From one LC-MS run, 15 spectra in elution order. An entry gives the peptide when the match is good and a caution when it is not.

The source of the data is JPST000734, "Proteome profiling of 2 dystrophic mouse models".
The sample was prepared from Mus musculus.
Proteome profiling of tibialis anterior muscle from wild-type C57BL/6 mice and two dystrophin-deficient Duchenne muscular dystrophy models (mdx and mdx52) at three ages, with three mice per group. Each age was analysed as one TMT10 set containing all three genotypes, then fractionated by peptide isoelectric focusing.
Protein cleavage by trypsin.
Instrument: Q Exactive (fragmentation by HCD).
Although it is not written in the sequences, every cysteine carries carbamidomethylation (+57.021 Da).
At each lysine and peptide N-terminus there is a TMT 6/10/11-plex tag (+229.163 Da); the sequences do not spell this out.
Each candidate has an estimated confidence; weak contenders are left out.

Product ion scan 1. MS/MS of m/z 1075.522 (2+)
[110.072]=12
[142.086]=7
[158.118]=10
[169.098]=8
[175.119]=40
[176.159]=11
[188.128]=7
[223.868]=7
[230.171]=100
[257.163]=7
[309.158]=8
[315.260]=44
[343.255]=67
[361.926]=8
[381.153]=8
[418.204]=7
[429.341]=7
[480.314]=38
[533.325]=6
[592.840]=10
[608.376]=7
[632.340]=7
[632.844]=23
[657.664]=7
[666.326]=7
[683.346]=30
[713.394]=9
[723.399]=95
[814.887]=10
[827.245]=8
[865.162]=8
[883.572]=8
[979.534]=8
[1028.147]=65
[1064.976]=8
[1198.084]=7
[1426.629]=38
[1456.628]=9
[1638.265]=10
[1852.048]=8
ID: LHQDPTQECQPPAAGDR as its M+1 isotope - fairly confident, 90%
Annotation: [(230.171, "cleaved tag"), (723.399, "b4"), (343.255, "b1"), (315.260, "a1"), (175.119, "y1"), (1426.629, "y13"), (480.314, "b2"), (683.346, "y7"), (110.072, "imm(H)"), (169.098, "int. PA"), (381.153, "int. HQD"), (608.376, "b3"), (418.204, "y4"), (666.326, "y7-NH3")]

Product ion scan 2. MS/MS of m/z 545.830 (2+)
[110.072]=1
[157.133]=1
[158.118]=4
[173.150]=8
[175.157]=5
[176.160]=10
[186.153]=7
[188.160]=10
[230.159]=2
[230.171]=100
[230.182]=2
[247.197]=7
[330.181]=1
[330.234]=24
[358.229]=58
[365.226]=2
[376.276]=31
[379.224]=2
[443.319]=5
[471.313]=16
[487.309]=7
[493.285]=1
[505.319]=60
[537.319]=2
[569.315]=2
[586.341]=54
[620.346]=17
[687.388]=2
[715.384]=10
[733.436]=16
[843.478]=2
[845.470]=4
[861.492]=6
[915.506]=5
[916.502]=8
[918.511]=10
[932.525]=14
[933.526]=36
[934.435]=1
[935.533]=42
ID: no reliable match

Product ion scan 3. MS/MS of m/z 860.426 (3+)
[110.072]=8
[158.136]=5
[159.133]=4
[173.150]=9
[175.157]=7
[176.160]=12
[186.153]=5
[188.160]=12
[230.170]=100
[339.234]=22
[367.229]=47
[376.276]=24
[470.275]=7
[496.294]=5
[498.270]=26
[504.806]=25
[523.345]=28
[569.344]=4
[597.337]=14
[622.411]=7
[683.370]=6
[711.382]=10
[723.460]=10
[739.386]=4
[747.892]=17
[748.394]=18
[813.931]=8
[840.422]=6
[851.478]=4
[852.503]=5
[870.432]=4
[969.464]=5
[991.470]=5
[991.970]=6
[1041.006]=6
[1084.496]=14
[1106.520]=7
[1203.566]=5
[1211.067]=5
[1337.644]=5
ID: HMVNEEDENQDRETVFK as its M+1 isotope - confident, 99%
Annotation: [(230.170, "cleaved tag"), (367.229, "b1"), (523.345, "y2"), (498.270, "b2"), (504.806, "y6++"), (376.276, "y1"), (339.234, "a1"), (748.394, "y10++ M+1"), (747.892, "y10++"), (1084.496, "b7"), (597.337, "b3"), (711.382, "b4"), (723.460, "y4"), (110.072, "imm(H)"), (622.411, "y3"), (1106.520, "y16++"), (470.275, "a2"), (840.422, "b5"), (991.970, "y14++ M+1"), (1041.006, "y15++"), (683.370, "y9++"), (852.503, "y5"), (991.470, "y14++"), (969.464, "b6"), (496.294, "y6-NH3++"), (569.344, "a3")]

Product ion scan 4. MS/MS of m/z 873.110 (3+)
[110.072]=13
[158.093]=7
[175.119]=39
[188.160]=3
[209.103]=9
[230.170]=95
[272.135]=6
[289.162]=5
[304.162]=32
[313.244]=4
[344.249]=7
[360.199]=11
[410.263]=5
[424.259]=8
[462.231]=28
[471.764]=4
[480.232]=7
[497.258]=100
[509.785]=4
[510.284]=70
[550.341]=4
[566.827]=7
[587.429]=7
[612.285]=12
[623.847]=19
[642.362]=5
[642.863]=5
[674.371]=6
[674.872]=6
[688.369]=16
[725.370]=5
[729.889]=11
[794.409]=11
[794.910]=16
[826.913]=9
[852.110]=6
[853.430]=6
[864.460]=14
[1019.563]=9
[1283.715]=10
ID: KMEGDLNEM[+15.9949]EIQLN[+0.9840]HANR - confident, 99%
Annotation: [(497.258, "y4"), (230.170, "cleaved tag"), (510.284, "b5++"), (175.119, "y1"), (623.847, "b7++"), (688.369, "b8++"), (110.072, "imm(H)"), (612.285, "y5"), (360.199, "y3"), (209.103, "int. HA"), (1019.563, "b5"), (424.259, "b3++"), (480.232, "y4-NH3"), (587.429, "b1"), (158.093, "y1-NH3"), (566.827, "b6++"), (272.135, "y2-NH3"), (853.430, "y7"), (725.370, "y6"), (289.162, "y2")]

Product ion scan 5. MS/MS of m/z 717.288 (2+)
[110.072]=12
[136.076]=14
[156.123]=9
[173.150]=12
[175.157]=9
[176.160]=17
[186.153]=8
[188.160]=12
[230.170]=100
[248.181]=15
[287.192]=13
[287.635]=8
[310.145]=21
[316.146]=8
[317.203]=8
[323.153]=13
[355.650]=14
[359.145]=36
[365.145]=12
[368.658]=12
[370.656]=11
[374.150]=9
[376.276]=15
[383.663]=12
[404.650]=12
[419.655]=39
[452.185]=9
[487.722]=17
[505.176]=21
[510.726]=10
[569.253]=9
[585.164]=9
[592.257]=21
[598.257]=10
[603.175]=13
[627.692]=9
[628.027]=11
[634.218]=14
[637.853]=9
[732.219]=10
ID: unknown

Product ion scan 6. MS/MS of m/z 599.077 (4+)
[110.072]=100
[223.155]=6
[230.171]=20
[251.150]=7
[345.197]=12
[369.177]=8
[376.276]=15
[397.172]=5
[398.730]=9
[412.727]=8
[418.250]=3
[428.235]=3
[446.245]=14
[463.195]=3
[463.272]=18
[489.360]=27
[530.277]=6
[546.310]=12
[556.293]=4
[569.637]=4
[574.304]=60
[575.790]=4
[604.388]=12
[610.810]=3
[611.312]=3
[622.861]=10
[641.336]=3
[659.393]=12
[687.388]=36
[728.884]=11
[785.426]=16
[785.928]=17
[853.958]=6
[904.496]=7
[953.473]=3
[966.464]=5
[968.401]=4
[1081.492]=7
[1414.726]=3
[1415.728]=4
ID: DTQLHLDD[-18.0106]ALRGQDDLK - tentative, 45%; or DTQLHLD[-18.0106]DALRGQDDLK - tentative, 45%
Annotation (first sequence): [(110.072, "imm(H)"), (574.304, "b3"), (687.388, "b4"), (489.360, "y2"), (230.171, "cleaved tag"), (785.928, "y12++ M+1"), (785.426, "y12++"), (376.276, "y1"), (446.245, "b2"), (345.197, "b1"), (659.393, "a4"), (604.388, "y3"), (546.310, "a3"), (728.884, "y11++"), (622.861, "y9++"), (412.727, "b5++"), (251.150, "int. LH"), (904.496, "y6"), (853.958, "y13++"), (223.155, "int. LH-CO"), (397.172, "int. LDD[-18.0106]A"), (556.293, "b3-H2O"), (569.637, "y13+++"), (418.250, "a2"), (611.312, "b9++ M+1"), (428.235, "b2-H2O"), (610.810, "b9++"), (463.195, "int. HLDD[-18.0106]")]

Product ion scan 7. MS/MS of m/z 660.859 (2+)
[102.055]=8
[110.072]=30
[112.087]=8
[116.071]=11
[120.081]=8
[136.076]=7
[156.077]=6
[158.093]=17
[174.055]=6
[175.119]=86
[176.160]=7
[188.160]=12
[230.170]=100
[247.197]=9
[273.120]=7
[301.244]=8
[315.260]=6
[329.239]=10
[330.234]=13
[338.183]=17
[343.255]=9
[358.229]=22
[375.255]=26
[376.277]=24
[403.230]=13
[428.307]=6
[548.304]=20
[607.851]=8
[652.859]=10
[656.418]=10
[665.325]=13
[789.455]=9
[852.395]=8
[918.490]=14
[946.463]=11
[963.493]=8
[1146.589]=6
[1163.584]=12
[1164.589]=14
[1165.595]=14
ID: QW[+3.9949]LQEIDR - fairly confident, 90%
Annotation: [(230.170, "cleaved tag"), (175.119, "y1"), (358.229, "b1"), (548.304, "b2"), (158.093, "y1-NH3"), (918.490, "b5"), (403.230, "y3"), (330.234, "a1"), (946.463, "y7-NH3"), (789.455, "b4"), (112.087, "imm(R-NH3)"), (963.493, "y7"), (102.055, "imm(E)"), (273.120, "y2-NH3")]

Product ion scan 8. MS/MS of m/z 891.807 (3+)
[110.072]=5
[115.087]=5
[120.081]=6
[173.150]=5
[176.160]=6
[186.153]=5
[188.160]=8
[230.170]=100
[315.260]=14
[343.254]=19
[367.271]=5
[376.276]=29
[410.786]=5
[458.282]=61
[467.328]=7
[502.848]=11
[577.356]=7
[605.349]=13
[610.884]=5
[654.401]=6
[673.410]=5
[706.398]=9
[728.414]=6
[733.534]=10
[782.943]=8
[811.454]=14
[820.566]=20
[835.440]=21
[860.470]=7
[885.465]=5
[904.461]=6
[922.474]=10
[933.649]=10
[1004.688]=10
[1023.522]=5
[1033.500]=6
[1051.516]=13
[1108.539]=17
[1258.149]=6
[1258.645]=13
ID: LDFTESEGPCSSEALSKK as its M+1 isotope - confident, 99%
Annotation: [(230.170, "cleaved tag"), (458.282, "b2"), (376.276, "y1"), (835.440, "b5"), (820.566, "y3"), (343.254, "b1"), (1108.539, "b8"), (811.454, "y11++"), (315.260, "a1"), (1051.516, "b7"), (605.349, "b3"), (502.848, "y5++"), (733.534, "y2"), (1004.688, "y5"), (933.649, "y4"), (922.474, "b6"), (706.398, "b4"), (782.943, "y10++"), (577.356, "a3"), (467.328, "y4++"), (1033.500, "b7-H2O"), (904.461, "b6-H2O"), (120.081, "imm(F)"), (654.401, "y8++"), (885.465, "p-H2O+++"), (367.271, "y2++"), (410.786, "y3++"), (1023.522, "a7"), (610.884, "y7++")]

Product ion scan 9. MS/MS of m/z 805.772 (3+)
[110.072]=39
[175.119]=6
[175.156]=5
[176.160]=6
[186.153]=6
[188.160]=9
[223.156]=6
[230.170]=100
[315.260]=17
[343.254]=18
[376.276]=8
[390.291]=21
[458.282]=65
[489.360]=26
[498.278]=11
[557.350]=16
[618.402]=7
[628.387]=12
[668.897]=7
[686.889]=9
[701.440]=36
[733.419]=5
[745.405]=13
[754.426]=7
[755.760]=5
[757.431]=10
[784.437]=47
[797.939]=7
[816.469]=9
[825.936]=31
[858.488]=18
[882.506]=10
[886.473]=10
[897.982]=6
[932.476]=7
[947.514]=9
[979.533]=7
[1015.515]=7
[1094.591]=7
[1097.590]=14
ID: IDVAEEEKYDM[+15.9949]E[+14.0157]VK - doubtful, 25%
Annotation: [(230.170, "cleaved tag"), (458.282, "b2"), (784.437, "p-CH4SO+++"), (701.440, "y4-CH4SO"), (825.936, "b10++"), (343.254, "b1"), (315.260, "a1"), (557.350, "b3"), (628.387, "b4"), (886.473, "b6"), (757.431, "b5"), (816.469, "y5-CH4SO"), (686.889, "b8++"), (376.276, "y1"), (1015.515, "b7"), (979.533, "y6-CH4SO"), (618.402, "y3")]

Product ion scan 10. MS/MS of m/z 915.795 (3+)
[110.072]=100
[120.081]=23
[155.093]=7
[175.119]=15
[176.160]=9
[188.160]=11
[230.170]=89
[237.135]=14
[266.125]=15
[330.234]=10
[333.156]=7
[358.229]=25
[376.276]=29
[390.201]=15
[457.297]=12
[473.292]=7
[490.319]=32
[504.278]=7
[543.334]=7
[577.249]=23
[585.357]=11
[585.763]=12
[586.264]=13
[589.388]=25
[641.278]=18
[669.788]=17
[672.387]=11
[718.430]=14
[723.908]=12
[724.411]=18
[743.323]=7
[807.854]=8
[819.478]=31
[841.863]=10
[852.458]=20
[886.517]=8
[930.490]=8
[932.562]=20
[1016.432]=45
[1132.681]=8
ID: no reliable match

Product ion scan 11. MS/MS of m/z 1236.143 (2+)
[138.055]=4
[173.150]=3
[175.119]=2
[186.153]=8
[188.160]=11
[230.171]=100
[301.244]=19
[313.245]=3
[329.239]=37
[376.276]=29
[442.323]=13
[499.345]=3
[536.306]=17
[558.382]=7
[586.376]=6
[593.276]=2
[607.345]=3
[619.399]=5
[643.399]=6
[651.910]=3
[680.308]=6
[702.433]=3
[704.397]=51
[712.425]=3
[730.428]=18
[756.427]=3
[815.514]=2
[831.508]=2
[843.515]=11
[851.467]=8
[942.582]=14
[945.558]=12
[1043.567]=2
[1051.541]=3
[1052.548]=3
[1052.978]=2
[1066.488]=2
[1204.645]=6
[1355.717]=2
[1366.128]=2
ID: VLGSGSLVSM[+15.9949]QDEAFPACK as its M+1 isotope - confident, 99%
Annotation: [(230.171, "cleaved tag"), (704.397, "y4"), (329.239, "b1"), (376.276, "y1"), (301.244, "a1"), (730.428, "b6"), (536.306, "y2"), (942.582, "b8"), (442.323, "b2"), (843.515, "b7"), (851.467, "y5"), (558.382, "a4"), (643.399, "b5"), (586.376, "b4"), (607.345, "y3"), (702.433, "a6"), (1052.548, "y7 M+1"), (712.425, "b6-H2O"), (1051.541, "y7"), (499.345, "b3"), (815.514, "a7")]

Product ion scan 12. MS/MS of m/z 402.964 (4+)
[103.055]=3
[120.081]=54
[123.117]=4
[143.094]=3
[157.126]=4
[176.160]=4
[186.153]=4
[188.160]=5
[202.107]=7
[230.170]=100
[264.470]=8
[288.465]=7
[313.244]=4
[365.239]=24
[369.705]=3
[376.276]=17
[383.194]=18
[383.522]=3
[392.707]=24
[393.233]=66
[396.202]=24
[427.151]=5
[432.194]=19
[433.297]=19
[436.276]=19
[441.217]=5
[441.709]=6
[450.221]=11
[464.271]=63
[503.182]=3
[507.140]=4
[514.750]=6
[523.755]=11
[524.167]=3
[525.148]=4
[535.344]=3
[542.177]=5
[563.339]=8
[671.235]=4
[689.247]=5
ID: YAVFDLAEGK with a calcium ion in place of two protons (+37.947 Da); the site is not settled - fairly confident, 90%
Annotation: [(230.170, "cleaved tag"), (393.233, "b1"), (464.271, "b2"), (120.081, "imm(F)"), (392.707, "y5++"), (365.239, "a1"), (433.297, "y2"), (436.276, "a2"), (376.276, "y1"), (523.755, "y7++"), (450.221, "y6++"), (563.339, "b3"), (441.709, "y6-NH3++"), (514.750, "y7-H2O++"), (441.217, "y6-H2O++"), (535.344, "a3")]

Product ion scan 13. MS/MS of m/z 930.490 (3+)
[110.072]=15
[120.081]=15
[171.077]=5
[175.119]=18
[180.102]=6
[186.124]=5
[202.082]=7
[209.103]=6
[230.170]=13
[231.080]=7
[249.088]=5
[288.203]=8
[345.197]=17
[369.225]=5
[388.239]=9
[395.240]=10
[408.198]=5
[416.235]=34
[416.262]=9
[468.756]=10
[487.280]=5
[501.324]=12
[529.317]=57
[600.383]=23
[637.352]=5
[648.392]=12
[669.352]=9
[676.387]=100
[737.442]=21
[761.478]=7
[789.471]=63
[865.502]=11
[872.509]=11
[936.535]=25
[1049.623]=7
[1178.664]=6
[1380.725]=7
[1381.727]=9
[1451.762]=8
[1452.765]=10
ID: DAIFIM[+15.9949]TSNVASDEIAQHALQLR as its M+1 isotope - confident, 99%
Annotation: [(676.387, "b4"), (789.471, "b5"), (529.317, "b3"), (416.235, "b2"), (936.535, "y8"), (600.383, "y5"), (737.442, "y6"), (175.119, "y1"), (345.197, "b1"), (110.072, "imm(H)"), (120.081, "imm(F)"), (230.170, "cleaved tag"), (648.392, "a4"), (501.324, "a3"), (865.502, "y7"), (872.509, "b6-CH4SO"), (1452.765, "y13 M+1"), (388.239, "a2"), (416.262, "y3"), (1381.727, "y12 M+1"), (1451.762, "y13"), (288.203, "y2"), (231.080, "int. M[+15.9949]T-H2O"), (1380.725, "y12"), (761.478, "a5"), (202.082, "int. SN"), (1049.623, "y9"), (209.103, "int. HA"), (1178.664, "y10"), (249.088, "int. M[+15.9949]T"), (369.225, "y6++"), (408.198, "int. FIM[+15.9949]")]

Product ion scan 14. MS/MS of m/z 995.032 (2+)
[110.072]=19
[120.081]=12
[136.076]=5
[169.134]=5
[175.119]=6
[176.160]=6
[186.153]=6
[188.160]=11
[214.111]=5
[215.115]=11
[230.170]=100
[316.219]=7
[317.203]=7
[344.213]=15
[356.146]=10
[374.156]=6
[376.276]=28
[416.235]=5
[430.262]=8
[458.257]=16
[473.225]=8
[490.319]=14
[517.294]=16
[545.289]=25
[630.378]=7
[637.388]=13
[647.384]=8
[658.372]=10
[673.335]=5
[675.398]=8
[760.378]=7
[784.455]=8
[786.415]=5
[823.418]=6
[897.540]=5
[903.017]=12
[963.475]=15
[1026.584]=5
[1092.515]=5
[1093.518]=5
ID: NNSIW[+3.9949]DELFFNK - fairly confident, 90%
Annotation: [(230.170, "cleaved tag"), (376.276, "y1"), (545.289, "b3"), (458.257, "b2"), (517.294, "a3"), (963.475, "b6"), (344.213, "b1"), (490.319, "y2"), (637.388, "y3"), (120.081, "imm(F)"), (658.372, "b4"), (784.455, "y4"), (430.262, "a2"), (630.378, "a4"), (316.219, "a1"), (823.418, "y11++"), (1093.518, "b7 M+1"), (1026.584, "y6"), (1092.515, "b7"), (897.540, "y5")]

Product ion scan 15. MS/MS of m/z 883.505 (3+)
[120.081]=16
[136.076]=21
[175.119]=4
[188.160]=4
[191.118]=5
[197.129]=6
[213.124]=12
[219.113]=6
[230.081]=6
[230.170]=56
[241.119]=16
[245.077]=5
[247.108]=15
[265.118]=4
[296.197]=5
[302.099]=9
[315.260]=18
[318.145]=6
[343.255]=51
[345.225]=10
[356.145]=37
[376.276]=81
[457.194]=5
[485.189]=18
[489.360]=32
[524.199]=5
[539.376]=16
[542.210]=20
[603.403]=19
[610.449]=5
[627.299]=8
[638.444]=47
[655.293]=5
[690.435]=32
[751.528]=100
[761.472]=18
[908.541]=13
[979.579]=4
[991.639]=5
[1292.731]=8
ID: IPVVLPE[+14.0157]DEGIYTAFASNIK - fairly confident, 85%
Annotation: [(751.528, "b5"), (376.276, "y1"), (230.170, "cleaved tag"), (343.255, "b1"), (638.444, "b4"), (356.145, "int. PE[+14.0157]D"), (690.435, "y4"), (489.360, "y2"), (136.076, "imm(Y)"), (542.210, "int. PE[+14.0157]DEG"), (603.403, "y3"), (761.472, "y5"), (485.189, "int. PE[+14.0157]DE"), (315.260, "a1"), (120.081, "imm(F)"), (241.119, "int. PE[+14.0157]"), (539.376, "b3"), (247.108, "int. YT-H2O"), (908.541, "y6"), (213.124, "int. PE[+14.0157]-CO"), (302.099, "int. DEG"), (1292.731, "b10"), (219.113, "int. AF"), (197.129, "int. PV"), (610.449, "a4"), (655.293, "int. PE[+14.0157]DEGI"), (991.639, "b7"), (296.197, "int. PVV"), (191.118, "int. AF-CO"), (245.077, "int. DE"), (979.579, "y7"), (265.118, "int. YT")]